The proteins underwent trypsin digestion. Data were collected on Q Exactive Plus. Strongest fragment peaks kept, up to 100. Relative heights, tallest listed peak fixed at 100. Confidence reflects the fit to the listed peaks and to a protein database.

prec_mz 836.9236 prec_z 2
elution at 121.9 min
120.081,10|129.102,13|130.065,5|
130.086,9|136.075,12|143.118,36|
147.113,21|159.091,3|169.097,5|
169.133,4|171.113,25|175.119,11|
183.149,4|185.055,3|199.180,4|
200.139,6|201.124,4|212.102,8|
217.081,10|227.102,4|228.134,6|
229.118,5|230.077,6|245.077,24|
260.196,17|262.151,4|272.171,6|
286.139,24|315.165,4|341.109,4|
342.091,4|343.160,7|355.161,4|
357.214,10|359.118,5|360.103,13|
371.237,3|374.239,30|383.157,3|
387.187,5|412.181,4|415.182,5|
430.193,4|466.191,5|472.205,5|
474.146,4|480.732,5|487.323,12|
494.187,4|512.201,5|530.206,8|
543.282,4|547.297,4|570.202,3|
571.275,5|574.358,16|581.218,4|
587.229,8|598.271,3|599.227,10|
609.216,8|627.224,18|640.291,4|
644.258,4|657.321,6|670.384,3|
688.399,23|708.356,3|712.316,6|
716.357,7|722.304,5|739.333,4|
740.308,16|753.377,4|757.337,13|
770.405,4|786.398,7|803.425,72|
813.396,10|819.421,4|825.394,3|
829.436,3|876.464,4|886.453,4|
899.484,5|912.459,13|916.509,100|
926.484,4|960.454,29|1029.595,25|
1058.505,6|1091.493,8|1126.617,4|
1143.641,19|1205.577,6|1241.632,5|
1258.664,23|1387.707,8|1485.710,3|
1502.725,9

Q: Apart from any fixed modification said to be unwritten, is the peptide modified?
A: No modifications to list.

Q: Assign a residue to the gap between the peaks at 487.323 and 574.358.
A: The observed gap, 87.035, agrees with the residue mass of serine (S), 87.032.

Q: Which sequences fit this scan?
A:
- GLDEDNLLDNSLNLK (high)

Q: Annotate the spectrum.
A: 129.10 -> y1-H2O, 130.09 -> y1-NH3, 143.12 -> a2, 147.11 -> y1, 171.11 -> b2, 200.14 -> int NL-CO, 201.12 -> int SL, 217.08 -> int DE-CO, 228.13 -> int NL, 229.12 -> int LD, 230.08 -> int DN, 245.08 -> int DE, 260.20 -> y2, 286.14 -> b3, 315.17 -> int NSL, 341.11 -> int EDN-H2O, 342.09 -> int DED-H2O, 343.16 -> int DNL, 357.21 -> y3-NH3, 359.12 -> int EDN, 360.10 -> int DED, 374.24 -> y3, 387.19 -> a4, 415.18 -> b4, 430.19 -> int LDNS, 472.21 -> int EDNL, 474.15 -> int DEDN, 487.32 -> y4, 512.20 -> b5-H2O, 530.21 -> b5, 574.36 -> y5, 627.22 -> b6-NH3, 644.26 -> b6, 670.38 -> y6-H2O, 688.40 -> y6, 740.31 -> b7-NH3, 757.34 -> b7, 786.40 -> y7-NH3, 803.43 -> y7, 899.48 -> y8-NH3, 916.51 -> y8, 1029.60 -> y9, 1126.62 -> y10-NH3, 1143.64 -> y10, 1241.63 -> y11-NH3, 1258.66 -> y11, 1387.71 -> y12, 1485.71 -> y13-NH3, 1502.73 -> y13